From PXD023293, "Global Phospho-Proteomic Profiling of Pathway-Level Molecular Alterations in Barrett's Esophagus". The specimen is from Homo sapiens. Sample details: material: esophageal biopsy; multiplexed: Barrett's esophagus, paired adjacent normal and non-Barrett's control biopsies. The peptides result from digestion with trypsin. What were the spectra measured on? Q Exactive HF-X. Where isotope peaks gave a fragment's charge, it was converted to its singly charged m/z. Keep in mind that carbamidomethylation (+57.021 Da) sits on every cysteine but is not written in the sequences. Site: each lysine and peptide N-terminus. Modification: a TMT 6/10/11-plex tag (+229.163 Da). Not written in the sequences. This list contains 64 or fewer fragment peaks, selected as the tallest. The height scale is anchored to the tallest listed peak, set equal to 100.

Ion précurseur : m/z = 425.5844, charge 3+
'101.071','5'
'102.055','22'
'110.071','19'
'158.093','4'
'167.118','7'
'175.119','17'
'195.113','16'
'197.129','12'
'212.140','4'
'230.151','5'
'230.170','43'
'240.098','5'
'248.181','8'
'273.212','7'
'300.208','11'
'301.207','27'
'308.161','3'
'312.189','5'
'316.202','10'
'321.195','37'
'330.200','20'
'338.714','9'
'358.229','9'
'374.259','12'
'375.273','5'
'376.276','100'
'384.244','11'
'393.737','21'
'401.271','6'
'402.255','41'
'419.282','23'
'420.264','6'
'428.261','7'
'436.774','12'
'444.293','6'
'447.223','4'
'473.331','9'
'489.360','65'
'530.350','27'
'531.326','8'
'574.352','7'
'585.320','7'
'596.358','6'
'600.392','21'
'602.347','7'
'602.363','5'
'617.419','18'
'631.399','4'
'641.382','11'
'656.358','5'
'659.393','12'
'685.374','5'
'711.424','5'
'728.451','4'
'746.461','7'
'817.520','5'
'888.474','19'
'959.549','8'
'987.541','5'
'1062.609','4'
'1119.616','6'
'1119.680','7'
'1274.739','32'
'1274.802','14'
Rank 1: RSEAASGVLR (highly likely)
Mods: only the fixed ones | Elemental formula: C50[13C]4H96N17[15N]O17 | Bonds covered: 7 of 9 | Source protein: Zinc finger protein 185 (ZNF185, O15231) | Species: Homo sapiens | Precursor neutral mass: 1273.731 Da
Fragment assignments: 102.055 imm. E; 158.093 y1-NH3+; 175.119 y1+; 230.170 intact tag; 444.293 y4+; 531.326 y5+; 574.352 a3+; 585.320 b3-NH3+; 602.347 b3+; 602.363 y6+; 656.358 b4-NH3+; 888.474 b7+; 959.549 a8+; 987.541 b8+; 1274.739 precursor+